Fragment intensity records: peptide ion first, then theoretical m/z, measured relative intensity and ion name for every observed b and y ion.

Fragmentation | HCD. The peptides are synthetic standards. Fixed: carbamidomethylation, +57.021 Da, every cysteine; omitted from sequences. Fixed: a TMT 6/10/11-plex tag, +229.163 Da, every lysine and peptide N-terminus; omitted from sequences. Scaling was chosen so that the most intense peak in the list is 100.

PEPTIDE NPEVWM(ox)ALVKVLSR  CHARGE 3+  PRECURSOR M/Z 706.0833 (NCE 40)
175.119 <52> = y1
262.151 <9> = y2
344.213 <100> = b1
375.235 <8> = y3
416.284 <2> = y5^2
465.819 <5> = y6^2
474.303 <10> = y4
522.361 <7> = y7^2
557.879 <17> = y8^2
570.308 <56> = b3
669.377 <65> = b4
831.561 <15> = y5
887.018 <4> = y13^2
930.630 <19> = y6
1043.714 <15> = y7
1073.529 <3> = b7
1114.751 <19> = y8

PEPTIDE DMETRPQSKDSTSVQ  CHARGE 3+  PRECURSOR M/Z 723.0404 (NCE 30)
147.076 <63> = y1
246.145 <9> = y2
345.197 <37> = b1
431.718 <37> = b5^2
476.238 <6> = b2
605.280 <69> = b3
766.419 <9> = b9^2
781.920 <100> = y12^2
823.932 <20> = b10^2
862.429 <9> = b5
911.962 <29> = y14^2
917.972 <9> = b12^2
961.488 <26> = b13^2
1011.022 <20> = b14^2
1305.685 <9> = y10

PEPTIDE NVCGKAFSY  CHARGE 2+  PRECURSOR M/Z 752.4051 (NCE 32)
182.081 <2> = y1
269.113 <5> = y2
344.213 <63> = b1
443.282 <40> = b2
509.299 <42> = b5^2
544.818 <68> = b6^2
603.312 <21> = b3
618.352 <100> = b7^2
660.334 <9> = b4
661.868 <71> = b8^2
844.477 <10> = y5
901.498 <30> = y6
1017.592 <3> = b5
1061.529 <49> = y7
1088.629 <3> = b6
1160.597 <29> = y8

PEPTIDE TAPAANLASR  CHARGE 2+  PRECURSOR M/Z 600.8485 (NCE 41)
175.119 <58> = y1
262.151 <10> = y2
331.218 <73> = b1
333.188 <11> = y3
400.225 <2> = y8^2
402.255 <57> = b2
446.272 <10> = y4
499.308 <2> = b3
560.315 <7> = y5
570.345 <50> = b4
631.352 <9> = y6
641.382 <48> = b5
702.389 <9> = y7
755.425 <100> = b6
799.442 <87> = y8
868.509 <17> = b7
870.479 <52> = y9
939.546 <12> = b8

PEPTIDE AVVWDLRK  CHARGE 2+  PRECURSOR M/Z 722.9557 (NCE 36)
301.207 <29> = b1
376.276 <69> = y1
400.276 <28> = b2
473.787 <2> = y5^2
499.344 <25> = b3
532.377 <4> = y2
535.321 <4> = b7^2
645.461 <100> = y3
685.423 <7> = b4
760.488 <5> = y4
800.450 <77> = b5
913.534 <3> = b6
946.567 <11> = y5
1045.636 <15> = y6
1069.636 <10> = b7
1144.704 <14> = y7

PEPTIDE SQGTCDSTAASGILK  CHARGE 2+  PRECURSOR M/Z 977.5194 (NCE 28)
317.202 <25> = b1
376.276 <99> = y1
445.261 <34> = b2
489.360 <57> = y2
502.282 <10> = b3
602.444 <10> = y3
603.330 <16> = b4
659.465 <26> = y4
746.497 <36> = y5
763.361 <10> = b5
817.534 <25> = y6
819.422 <6> = y14^2
878.388 <100> = b6
888.572 <15> = y7
965.420 <11> = b7
989.619 <10> = y8
1066.467 <14> = b8
1076.651 <69> = y9
1137.504 <15> = b9
1191.678 <6> = y10
1208.542 <14> = b10
1351.709 <6> = y11
1352.595 <7> = b12
1452.757 <2> = y12
1465.679 <11> = b13
1509.778 <7> = y13
1578.763 <11> = b14

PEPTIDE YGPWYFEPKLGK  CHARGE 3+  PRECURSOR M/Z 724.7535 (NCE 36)
376.276 <11> = y1
393.234 <33> = b1
433.297 <24> = y2
450.255 <27> = b2
500.850 <100> = y5^2
546.381 <19> = y3
547.308 <2> = b3
565.371 <13> = y6^2
638.905 <14> = y7^2
720.437 <14> = y8^2
733.387 <24> = b4
813.476 <5> = y9^2
813.940 <12> = b9^2
862.003 <12> = y10^2
870.482 <6> = b10^2
890.514 <25> = y11^2
896.450 <24> = b5
898.992 <2> = b11^2
903.639 <4> = y4
1000.692 <38> = y5
1043.519 <14> = b6
1129.734 <7> = y6
1172.561 <34> = b7
1276.803 <8> = y7
1439.866 <5> = y8
1625.946 <4> = y9

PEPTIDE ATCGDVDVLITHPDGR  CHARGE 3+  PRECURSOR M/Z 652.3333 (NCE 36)
175.119 <14> = y1
232.140 <47> = y2
291.143 <10> = y5^2
301.207 <7> = b1
341.667 <5> = y6^2
347.167 <2> = y3
402.255 <8> = b2
444.220 <38> = y4
454.751 <4> = y8^2
562.286 <9> = b3
581.279 <20> = y5
619.307 <8> = b4
682.327 <49> = y6
734.334 <66> = b5
795.411 <38> = y7
833.402 <7> = b6
908.495 <27> = y8
948.429 <100> = b7
1007.563 <6> = y9
1047.498 <34> = b8
1122.590 <6> = y10
1160.582 <17> = b9

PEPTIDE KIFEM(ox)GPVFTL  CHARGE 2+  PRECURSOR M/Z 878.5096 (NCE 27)
233.150 <5> = y2
380.218 <5> = y3
562.333 <5> = b5^2
576.339 <5> = y5
587.428 <4> = b1
590.844 <10> = b6^2
633.361 <4> = y6
639.370 <4> = b7^2
688.904 <88> = b8^2
700.512 <3> = b2
762.438 <100> = b9^2
780.396 <2> = y7
812.962 <65> = b10^2
847.581 <3> = b3
976.623 <4> = b4
1123.659 <3> = b5
1180.680 <3> = b6
1376.801 <3> = b8

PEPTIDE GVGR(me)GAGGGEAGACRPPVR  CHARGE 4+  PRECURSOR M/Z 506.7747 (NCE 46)
175.119 <100> = y1
186.124 <3> = y3^2
234.650 <4> = y4^2
274.187 <7> = y2
287.192 <14> = b1
307.203 <4> = b4^2
371.240 <28> = y3
386.260 <14> = b2
428.254 <6> = b8^2
443.282 <26> = b3
456.764 <39> = b9^2
468.293 <95> = y4
492.264 <14> = y9^2
521.286 <57> = b10^2
556.804 <15> = b11^2
585.315 <33> = b12^2
620.833 <10> = b13^2
642.317 <11> = y13^2
700.849 <6> = b14^2
706.347 <5> = y15^2

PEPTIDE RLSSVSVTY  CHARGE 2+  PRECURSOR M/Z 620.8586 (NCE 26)
182.081 <12> = y1
283.129 <39> = y2
337.213 <1> = b4^2
386.271 <1> = b1
386.748 <4> = b5^2
430.264 <21> = b6^2
479.798 <47> = b7^2
530.322 <100> = b8^2
586.387 <1> = b3
673.419 <1> = b4
772.488 <7> = b5
859.520 <16> = b6
958.588 <39> = b7
1059.636 <9> = b8